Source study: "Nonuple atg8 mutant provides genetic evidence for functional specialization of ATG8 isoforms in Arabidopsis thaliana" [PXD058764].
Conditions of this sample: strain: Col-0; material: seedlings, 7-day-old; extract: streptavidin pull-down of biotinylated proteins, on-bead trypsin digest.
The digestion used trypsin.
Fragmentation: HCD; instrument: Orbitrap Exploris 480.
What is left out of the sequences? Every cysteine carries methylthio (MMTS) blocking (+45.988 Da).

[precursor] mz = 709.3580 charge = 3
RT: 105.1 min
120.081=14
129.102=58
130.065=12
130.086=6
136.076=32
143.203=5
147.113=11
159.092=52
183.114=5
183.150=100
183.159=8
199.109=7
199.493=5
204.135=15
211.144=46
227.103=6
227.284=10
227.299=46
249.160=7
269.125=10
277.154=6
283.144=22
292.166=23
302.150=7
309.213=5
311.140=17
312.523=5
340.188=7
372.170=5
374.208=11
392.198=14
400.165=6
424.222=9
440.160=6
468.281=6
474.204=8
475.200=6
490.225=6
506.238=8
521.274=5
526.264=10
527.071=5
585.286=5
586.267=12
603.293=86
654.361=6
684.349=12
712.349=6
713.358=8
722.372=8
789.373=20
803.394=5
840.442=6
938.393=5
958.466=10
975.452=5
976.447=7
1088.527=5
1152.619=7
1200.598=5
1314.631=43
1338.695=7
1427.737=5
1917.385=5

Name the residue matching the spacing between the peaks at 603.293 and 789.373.
Observed difference: 186.080. Matching residue: tryptophan (W). Residue mass: 186.079.

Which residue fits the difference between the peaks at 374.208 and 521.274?
Gap 147.066: phenylalanine (F), residue mass 147.068.

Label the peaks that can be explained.
147.113  y1
204.135  y2
392.198  y4
506.238  y5
603.293  y6
302.150  y6++
789.373  y7
975.452  y8
1088.527  y9
1314.631  y11
803.394  y13++
958.466  y15++
211.144  b2
374.208  b3
521.274  b4
129.102  y1-H2O
130.086  y1-NH3
586.267  y6-NH3
713.358  y12-NH3++
183.150  a2
199.109  int PE-CO
227.103  int PE
249.160  int LY-CO
269.125  int PNG
277.154  int LY
283.144  int YF-CO
292.166  int YK
311.140  int YF
340.188  int PEL
400.165  int PNGM
424.222  int LYF
468.281  int KPEL
474.204  int YFY
526.264  int PELW
712.349  int PELWW
120.081  imm(F)
136.076  imm(Y)
159.092  imm(W)

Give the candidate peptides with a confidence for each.
PLYFYKPELWWPNGMGK - almost certain, 99%

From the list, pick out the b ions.
b2, b3 and b4.

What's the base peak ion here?
m/z 183.150 represents a2, namely the first 2 residues (PL), charge 1+, minus CO.

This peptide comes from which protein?
Mannosylglycoprotein endo-beta-mannosidase (EBM, Q75W54), residues 284 to 300 (shared; other genes: 2).

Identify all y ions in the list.
y1, y2, y4, y5, y6, y7, y8, y9, y11, y13 and y15.